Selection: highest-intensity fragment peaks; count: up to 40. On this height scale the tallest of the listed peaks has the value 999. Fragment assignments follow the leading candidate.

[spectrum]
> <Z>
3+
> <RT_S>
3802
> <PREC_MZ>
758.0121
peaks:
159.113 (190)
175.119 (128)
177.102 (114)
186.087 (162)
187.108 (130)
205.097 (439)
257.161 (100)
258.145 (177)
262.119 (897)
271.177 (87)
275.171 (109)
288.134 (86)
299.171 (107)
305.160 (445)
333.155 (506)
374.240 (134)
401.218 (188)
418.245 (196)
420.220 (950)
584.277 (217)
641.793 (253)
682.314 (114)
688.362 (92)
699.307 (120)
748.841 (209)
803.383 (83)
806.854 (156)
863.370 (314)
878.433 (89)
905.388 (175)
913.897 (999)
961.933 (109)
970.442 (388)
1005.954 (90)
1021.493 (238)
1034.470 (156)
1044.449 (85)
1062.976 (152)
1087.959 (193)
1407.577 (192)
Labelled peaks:
- 175.119: y1
- 420.220: y4
- 682.314: y6
- 584.277: y11 2+
- 641.793: y12 2+
- 699.307: y13 2+
- 748.841: y14 2+
- 863.370: y16 2+
- 913.897: y17 2+
- 970.442: y18 2+
- 1005.954: y19 2+
- 1034.470: y20 2+
- 1062.976: y21 2+
- 205.097: b2
- 262.119: b3
- 333.155: b4
- 905.388: y17-NH3 2+
- 961.933: y18-NH3 2+
- 177.102: a2
- 305.160: a4
- 186.087: GGA internal
- 299.171: GGAI internal
Proposed sequence: FGGAITNDVDDRSNGAFDGSTR
Assignment confidence: very strong, 99%
Monoisotopic mass: 2271.0152 Da
Precursor mass error: -0.3 ppm
Intensity explained: 74%
Bond coverage: 13 of 21
Protein's organism: Sparus aurata
Precursor neutral mass: 2271.014 Da

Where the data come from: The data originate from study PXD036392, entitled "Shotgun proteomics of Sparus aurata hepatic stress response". The sample originates from Sparus aurata. The sample: material: liver; trial: hypoxia; time: 48 h. Proteins were proteolysed with trypsin. MS used: Q Exactive.